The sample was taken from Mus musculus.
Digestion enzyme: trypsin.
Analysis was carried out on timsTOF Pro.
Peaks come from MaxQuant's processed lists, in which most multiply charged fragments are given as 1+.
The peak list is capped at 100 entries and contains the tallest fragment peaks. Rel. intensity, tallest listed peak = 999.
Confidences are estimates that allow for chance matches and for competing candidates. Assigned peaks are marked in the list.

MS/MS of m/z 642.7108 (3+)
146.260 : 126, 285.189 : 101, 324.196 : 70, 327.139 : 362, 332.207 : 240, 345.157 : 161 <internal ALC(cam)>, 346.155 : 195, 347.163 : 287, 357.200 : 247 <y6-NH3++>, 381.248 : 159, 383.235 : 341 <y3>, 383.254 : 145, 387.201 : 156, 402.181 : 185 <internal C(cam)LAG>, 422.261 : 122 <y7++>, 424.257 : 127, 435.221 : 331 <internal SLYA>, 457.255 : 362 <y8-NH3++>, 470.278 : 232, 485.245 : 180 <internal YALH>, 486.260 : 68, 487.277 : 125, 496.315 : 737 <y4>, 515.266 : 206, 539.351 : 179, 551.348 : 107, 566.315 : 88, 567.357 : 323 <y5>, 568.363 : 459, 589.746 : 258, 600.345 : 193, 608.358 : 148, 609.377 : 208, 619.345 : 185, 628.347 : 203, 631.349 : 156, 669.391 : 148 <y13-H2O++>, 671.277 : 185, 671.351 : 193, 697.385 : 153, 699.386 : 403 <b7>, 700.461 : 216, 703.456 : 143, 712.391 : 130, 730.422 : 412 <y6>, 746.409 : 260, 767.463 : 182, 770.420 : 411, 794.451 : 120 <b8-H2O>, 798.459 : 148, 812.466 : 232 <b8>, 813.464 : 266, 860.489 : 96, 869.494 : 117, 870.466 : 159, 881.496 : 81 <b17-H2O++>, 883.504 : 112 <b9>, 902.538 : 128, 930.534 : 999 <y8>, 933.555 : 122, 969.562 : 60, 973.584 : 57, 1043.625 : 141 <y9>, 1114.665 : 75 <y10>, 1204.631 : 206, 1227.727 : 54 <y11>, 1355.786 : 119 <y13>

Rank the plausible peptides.
LALC(cam)LAGLALSLYALHVK
Estimated confidence: 98%

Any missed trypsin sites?
None were missed.

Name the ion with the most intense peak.
The ion y8 accounts for m/z 930.534: the last 8 residues (SLYALHVK), charge 1+.

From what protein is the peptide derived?
Vitamin K epoxide reductase complex subunit 1 (Vkorc1, Q9CRC0), residues 13 to 30.

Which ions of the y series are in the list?
y3, y4, y5, y6, y7, y8, y9, y10, y11 and y13.